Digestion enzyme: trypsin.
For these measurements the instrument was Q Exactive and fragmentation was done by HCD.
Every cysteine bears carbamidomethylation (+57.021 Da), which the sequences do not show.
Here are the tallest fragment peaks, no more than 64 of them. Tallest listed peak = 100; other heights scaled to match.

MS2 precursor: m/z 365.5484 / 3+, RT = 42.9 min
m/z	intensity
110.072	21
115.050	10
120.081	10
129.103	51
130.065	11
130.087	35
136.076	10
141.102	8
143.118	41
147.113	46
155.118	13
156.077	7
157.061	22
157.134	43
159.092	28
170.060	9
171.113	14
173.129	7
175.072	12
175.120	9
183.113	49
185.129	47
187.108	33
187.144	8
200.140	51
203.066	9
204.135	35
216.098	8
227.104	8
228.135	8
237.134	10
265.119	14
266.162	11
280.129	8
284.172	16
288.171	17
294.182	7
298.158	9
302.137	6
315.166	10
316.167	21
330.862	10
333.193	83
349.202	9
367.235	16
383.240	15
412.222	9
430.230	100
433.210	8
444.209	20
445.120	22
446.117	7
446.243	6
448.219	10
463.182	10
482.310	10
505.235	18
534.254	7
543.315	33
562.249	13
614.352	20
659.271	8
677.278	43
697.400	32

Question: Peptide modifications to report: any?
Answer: No reportable modification.

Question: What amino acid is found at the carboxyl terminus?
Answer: K (lysine).

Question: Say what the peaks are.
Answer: 147.113: y1, 284.172: y2, 383.240: y3, 482.310: y4, 697.400: y6, 349.202: y6^2, 228.135: b2, 129.103: y1-18, 130.087: y1-17, 266.162: y2-18, 200.140: a2, 110.072: immonium H

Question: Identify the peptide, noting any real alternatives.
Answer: NLAVSQVVHK (99%)

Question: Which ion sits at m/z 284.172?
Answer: The ion y2 accounts for m/z 284.172: the last 2 residues (HK), charge 1+.

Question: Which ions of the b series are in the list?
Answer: b2.

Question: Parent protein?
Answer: Alpha-1-antichymotrypsin (SERPINA3, P01011), residues 351 to 360.

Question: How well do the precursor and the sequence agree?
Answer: The calculated m/z is 365.5487, so the error is -0.9 ppm.